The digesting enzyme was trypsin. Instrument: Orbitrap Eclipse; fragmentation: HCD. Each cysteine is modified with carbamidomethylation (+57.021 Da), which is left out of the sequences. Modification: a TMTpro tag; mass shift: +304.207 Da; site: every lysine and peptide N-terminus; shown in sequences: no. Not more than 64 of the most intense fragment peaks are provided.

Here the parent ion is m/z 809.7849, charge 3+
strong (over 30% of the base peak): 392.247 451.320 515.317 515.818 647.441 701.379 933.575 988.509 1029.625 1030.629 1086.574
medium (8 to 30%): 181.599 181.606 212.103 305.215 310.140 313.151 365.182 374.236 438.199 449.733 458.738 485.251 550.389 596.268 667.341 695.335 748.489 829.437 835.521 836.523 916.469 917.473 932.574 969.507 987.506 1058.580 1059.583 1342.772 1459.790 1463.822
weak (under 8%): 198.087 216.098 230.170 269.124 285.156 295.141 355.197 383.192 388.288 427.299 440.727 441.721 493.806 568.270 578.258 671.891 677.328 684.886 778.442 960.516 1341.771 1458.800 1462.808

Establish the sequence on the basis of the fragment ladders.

At charge 3+, a precursor m/z of 809.7849 gives a neutral mass of 2426.333 Da.

y-ion series, C-terminus onward, starting at 19.018 (water plus a proton):
y1 451.320: +432.302 = K(+304.21)
y2 550.389: +99.069 = V
y3 647.441: +97.052 = P
y4 748.489: +101.048 = T
y5 835.521: +87.032 = S
y6 932.574: +97.053 = P
y7 1029.625: +97.051 = P
y ion 1341.771: +312.146 = an unassigned stretch
How far from the last y ion to MH+? 1085.57 = an unassigned stretch

Start at 1.007 (a proton) and follow the b series from the N-terminus:
b1 392.247: +391.240 = S with the terminal +304.21
b ion 701.379: +309.132 = an unassigned stretch
b ion 829.437: +128.058 = Q
b ion 916.469: +87.032 = S
b ion 987.506: +71.037 = A
b ion 1086.574: +99.068 = V

From these steps alone: S<309.132>QSAV<312.146>PPSTPVK.

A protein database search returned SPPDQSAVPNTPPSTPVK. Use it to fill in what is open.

The gap of 309.132 is PPD, calculated 309.132.
The gap of 312.146 is PNT, calculated 312.143.
Calculated mass 2426.330 Da; observed 2426.333 Da.

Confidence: 99%
Assignments: [(198.087, "int QS-H2O"), (212.103, "int PN"), (216.098, "int QS"), (295.141, "int PNT-H2O"), (305.215, "tag ion"), (310.140, "int PPD"), (313.151, "int PNT"), (355.197, "int SAVP"), (383.192, "int TPPS"), (392.247, "b1"), (438.199, "int PPDQ"), (451.320, "y1"), (515.317, "y7^2"), (515.818, "y7^2 iso1"), (550.389, "y2"), (596.268, "int PPDQSA"), (647.441, "y3"), (701.379, "b4"), (748.489, "y4"), (829.437, "b5"), (835.521, "y5"), (836.523, "y5 iso1"), (916.469, "b6"), (917.473, "b6 iso1"), (932.574, "y6"), (987.506, "b7"), (988.509, "b7 iso1"), (1029.625, "y7"), (1030.629, "y7 iso1"), (1058.580, "a8"), (1086.574, "b8"), (1341.771, "y10"), (1342.772, "y10 iso1")]